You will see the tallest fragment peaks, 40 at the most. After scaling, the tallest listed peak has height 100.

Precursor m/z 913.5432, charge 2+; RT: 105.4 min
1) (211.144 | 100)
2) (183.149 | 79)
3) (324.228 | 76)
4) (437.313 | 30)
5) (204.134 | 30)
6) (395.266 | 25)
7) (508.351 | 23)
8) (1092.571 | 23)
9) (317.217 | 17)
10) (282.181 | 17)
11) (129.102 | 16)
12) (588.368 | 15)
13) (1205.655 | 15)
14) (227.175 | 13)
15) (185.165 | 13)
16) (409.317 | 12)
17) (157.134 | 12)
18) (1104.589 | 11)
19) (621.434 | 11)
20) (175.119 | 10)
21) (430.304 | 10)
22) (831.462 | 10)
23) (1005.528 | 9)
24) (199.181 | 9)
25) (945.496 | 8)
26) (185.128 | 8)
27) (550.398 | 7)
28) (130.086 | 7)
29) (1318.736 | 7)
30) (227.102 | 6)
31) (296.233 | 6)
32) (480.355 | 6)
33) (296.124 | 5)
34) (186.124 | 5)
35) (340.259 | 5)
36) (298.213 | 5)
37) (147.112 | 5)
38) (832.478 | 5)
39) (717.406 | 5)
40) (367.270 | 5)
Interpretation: AIPIILIFNNEGTLLGK
ID confidence: 99%
Calculated mass: 1825.0713 Da; Explained intensity: 58%; From protein: Thioredoxin family protein (BG04_79, A0A0B6ANK7); Position in protein: 104-120; Precursor neutral mass: 1825.072 Da; Order not shown by the fragments: A1-I2, G12-T13
Ion assignments:
1) (211.144 | 100) "unassigned"
2) (183.149 | 79) "unassigned"
3) (324.228 | 76) "internal IPI"
4) (437.313 | 30) "internal IPII"
5) (204.134 | 30) "y2"
6) (395.266 | 25) "b4"
7) (508.351 | 23) "b5"
8) (1092.571 | 23) "y10"
9) (317.217 | 17) "y3"
10) (282.181 | 17) "b3"
11) (129.102 | 16) "y1-H2O"
12) (588.368 | 15) "y6"
13) (1205.655 | 15) "y11"
14) (227.175 | 13) "unassigned"
15) (185.165 | 13) "unassigned"
16) (409.317 | 12) "unassigned"
17) (157.134 | 12) "a2"
18) (1104.589 | 11) "unassigned"
19) (621.434 | 11) "b6"
20) (175.119 | 10) "unassigned"
21) (430.304 | 10) "y4"
22) (831.462 | 10) "y8"
23) (1005.528 | 9) "unassigned"
24) (199.181 | 9) "unassigned"
25) (945.496 | 8) "y9"
26) (185.128 | 8) "b2"
27) (550.398 | 7) "internal PIILI"
28) (130.086 | 7) "y1-NH3"
29) (1318.736 | 7) "y12"
30) (227.102 | 6) "unassigned"
31) (296.233 | 6) "unassigned"
32) (480.355 | 6) "a5"
33) (296.124 | 5) "unassigned"
34) (186.124 | 5) "y2-H2O"
35) (340.259 | 5) "internal IIL"
36) (298.213 | 5) "unassigned"
37) (147.112 | 5) "y1"
38) (832.478 | 5) "unassigned"
39) (717.406 | 5) "y7"
40) (367.270 | 5) "a4"

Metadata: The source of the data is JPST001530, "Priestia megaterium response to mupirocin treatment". Taxon: Priestia megaterium NBRC 15308 = ATCC 14581. Sample conditions: strain: NBRC 15308 (ATCC 14581). The peptides come from proteins digested with trypsin. Spectrometer: Q Exactive.